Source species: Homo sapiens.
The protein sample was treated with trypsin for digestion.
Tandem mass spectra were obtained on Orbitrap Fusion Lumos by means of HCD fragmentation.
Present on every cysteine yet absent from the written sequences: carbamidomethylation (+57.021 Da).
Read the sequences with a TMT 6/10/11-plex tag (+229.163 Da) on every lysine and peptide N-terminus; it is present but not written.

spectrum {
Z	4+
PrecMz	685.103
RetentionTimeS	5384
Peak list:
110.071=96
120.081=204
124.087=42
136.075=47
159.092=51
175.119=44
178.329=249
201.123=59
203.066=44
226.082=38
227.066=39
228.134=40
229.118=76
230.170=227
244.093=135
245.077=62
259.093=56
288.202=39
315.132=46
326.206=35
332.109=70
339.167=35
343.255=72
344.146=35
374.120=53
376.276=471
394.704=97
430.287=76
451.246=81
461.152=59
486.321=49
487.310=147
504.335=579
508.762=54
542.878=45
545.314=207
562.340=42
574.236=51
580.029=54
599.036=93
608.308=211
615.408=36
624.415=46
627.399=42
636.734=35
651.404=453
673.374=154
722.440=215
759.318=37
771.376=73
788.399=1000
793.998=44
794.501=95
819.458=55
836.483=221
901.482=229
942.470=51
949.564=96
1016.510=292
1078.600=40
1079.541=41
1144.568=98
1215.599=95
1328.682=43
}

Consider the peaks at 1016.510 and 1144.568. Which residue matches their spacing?
The two peaks differ by 128.058; this matches glutamine (Q), residue mass 128.059.

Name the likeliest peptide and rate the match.
LSDQDLDQALSDEELNAFQK (99%)

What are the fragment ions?
376.276 (y1); 504.335 (y2); 651.404 (y3); 326.206 (y3++); 722.440 (y4); 836.483 (y5); 949.564 (y6); 343.255 (b1); 430.287 (b2); 545.314 (b3); 673.374 (b4); 788.399 (b5); 901.482 (b6); 1016.510 (b7); 1144.568 (b8); 1215.599 (b9); 1328.682 (b10); 486.321 (y2-H2O); 487.310 (y2-NH3); 819.458 (y5-NH3); 771.376 (b5-NH3); 201.123 (internal LS); 203.066 (internal SD); 227.066 (internal DE-H2O); 228.134 (internal LN); 229.118 (internal DL); 244.093 (internal DQ); 245.077 (internal DE); 259.093 (internal EE); 315.132 (internal DQA); 332.109 (internal SDE); 344.146 (internal DLD); 374.120 (internal DEE); 461.152 (internal SDEE); 120.081 (immonium F); 230.170 (intact tag)

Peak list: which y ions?
y1, y2, y3, y4, y5 and y6.

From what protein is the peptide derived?
Mitochondrial Rho GTPase 2 (RHOT2, Q8IXI1), residues 195 to 214.